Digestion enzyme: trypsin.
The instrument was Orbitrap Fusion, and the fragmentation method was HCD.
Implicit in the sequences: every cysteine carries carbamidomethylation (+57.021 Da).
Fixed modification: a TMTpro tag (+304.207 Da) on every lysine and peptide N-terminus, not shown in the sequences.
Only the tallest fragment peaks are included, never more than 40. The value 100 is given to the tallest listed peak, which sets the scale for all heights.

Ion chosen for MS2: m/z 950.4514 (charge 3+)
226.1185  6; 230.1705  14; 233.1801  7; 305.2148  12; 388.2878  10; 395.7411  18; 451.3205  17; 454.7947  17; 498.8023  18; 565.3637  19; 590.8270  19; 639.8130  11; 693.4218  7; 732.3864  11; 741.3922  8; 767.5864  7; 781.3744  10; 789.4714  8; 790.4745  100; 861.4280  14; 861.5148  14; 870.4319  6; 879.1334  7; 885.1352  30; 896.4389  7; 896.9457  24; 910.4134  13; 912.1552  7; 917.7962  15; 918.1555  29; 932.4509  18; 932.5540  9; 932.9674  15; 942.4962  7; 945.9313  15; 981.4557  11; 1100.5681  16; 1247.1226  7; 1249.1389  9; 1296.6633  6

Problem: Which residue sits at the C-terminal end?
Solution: The residue is lysine (K).

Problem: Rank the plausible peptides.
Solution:
1. SKGDS(+79.97)DVS(+79.97)DEEAAPQNK (95%)

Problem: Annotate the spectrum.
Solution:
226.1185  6 internal PQ; 230.1705  14 unknown; 233.1801  7 unknown; 305.2148  12 tag ion; 388.2878  10 unknown; 395.7411  18 y4++; 451.3205  17 y1; 454.7947  17 unknown; 498.8023  18 b4++; 565.3637  19 y2; 590.8270  19 b6-H3PO4++; 639.8130  11 b6++; 693.4218  7 y3; 732.3864  11 unknown; 741.3922  8 unknown; 767.5864  7 unknown; 781.3744  10 b9-H3PO4++; 789.4714  8 unknown; 790.4745  100 y4; 861.4280  14 unknown; 861.5148  14 y5; 870.4319  6 unknown; 879.1334  7 unknown; 885.1352  30 unknown; 896.4389  7 unknown; 896.9457  24 unknown; 910.4134  13 b11-H3PO4++; 912.1552  7 unknown; 917.7962  15 prec-H3PO4+++; 918.1555  29 unknown; 932.4509  18 unknown; 932.5540  9 y6; 932.9674  15 unknown; 942.4962  7 unknown; 945.9313  15 b12-H3PO4++; 981.4557  11 b13-H3PO4++; 1100.5681  16 unknown; 1247.1226  7 unknown; 1249.1389  9 unknown; 1296.6633  6 unknown

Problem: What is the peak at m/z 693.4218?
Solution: The peak at m/z 693.4218 belongs to y3, i.e. the last 3 residues (QNK), charge 1+.

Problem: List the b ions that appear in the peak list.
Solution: b4 and b6.

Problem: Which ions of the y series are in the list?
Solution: y1, y2, y3, y4, y5 and y6.

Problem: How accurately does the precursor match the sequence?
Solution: Theoretical m/z 950.4523; mass error -0.9 ppm.